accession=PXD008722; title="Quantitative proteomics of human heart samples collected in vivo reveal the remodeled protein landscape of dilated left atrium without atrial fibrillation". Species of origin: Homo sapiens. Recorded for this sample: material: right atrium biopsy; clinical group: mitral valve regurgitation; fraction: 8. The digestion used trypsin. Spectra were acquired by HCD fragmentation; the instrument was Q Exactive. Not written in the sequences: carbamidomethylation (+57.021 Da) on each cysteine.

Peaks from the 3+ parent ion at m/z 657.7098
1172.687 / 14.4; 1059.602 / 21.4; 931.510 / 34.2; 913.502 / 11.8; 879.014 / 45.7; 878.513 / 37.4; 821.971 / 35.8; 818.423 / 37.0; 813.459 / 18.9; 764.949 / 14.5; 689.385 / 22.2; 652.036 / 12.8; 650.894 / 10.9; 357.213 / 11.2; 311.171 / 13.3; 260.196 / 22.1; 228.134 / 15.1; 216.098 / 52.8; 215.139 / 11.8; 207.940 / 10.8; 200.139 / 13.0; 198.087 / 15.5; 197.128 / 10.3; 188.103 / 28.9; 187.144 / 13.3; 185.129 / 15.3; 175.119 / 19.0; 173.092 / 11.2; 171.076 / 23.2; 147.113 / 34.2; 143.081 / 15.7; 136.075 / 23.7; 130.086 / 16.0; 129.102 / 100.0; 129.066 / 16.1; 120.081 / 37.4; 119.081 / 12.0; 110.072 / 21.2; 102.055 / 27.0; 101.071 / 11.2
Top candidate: NTLNIDKLKIETAQELK (prob. 99%)
Mods: none | Formula: C86H151N23O29 | Calculated mass: 1970.1048 Da | Precursor error: +1.4 ppm | Cleavages seen: 11 of 16 | Taxon: Homo sapiens | Neutral mass: 1970.108 Da | Order taken from the database: N1-T2, I5-D6, T12-E15
Marked peaks:
1172.687 / 14.4 <y10>; 1059.602 / 21.4 <y9>; 931.510 / 34.2 <y8>; 913.502 / 11.8 <y8-H2O>; 879.014 / 45.7 <y15²⁺ M+1>; 878.513 / 37.4 <y15²⁺>; 821.971 / 35.8 <y14²⁺>; 818.423 / 37.0 <y7>; 813.459 / 18.9 <y14-NH3²⁺>; 764.949 / 14.5 <y13²⁺>; 689.385 / 22.2 <y6>; 652.036 / 12.8 <parent-NH3³⁺>; 650.894 / 10.9 <y11²⁺>; 357.213 / 11.2 <int. IDK>; 311.171 / 13.3 <b3-H2O>; 260.196 / 22.1 <y2>; 228.134 / 15.1 <int. LN>; 216.098 / 52.8 <b2>; 215.139 / 11.8 <int. TL>; 207.940 / 10.8 <unassigned>; 200.139 / 13.0 <int. LN-CO>; 198.087 / 15.5 <b2-H2O>; 197.128 / 10.3 <int. TL-H2O>; 188.103 / 28.9 <a2>; 187.144 / 13.3 <int. TL-CO>; 185.129 / 15.3 <unassigned>; 175.119 / 19.0 <unassigned>; 173.092 / 11.2 <int. TA>; 171.076 / 23.2 <unassigned>; 147.113 / 34.2 <y1>; 143.081 / 15.7 <unassigned>; 136.075 / 23.7 <unassigned>; 130.086 / 16.0 <y1-NH3>; 129.102 / 100.0 <y1-H2O>; 129.066 / 16.1 <unassigned>; 120.081 / 37.4 <unassigned>; 119.081 / 12.0 <unassigned>; 110.072 / 21.2 <unassigned>; 102.055 / 27.0 <imm. E>; 101.071 / 11.2 <imm. Q>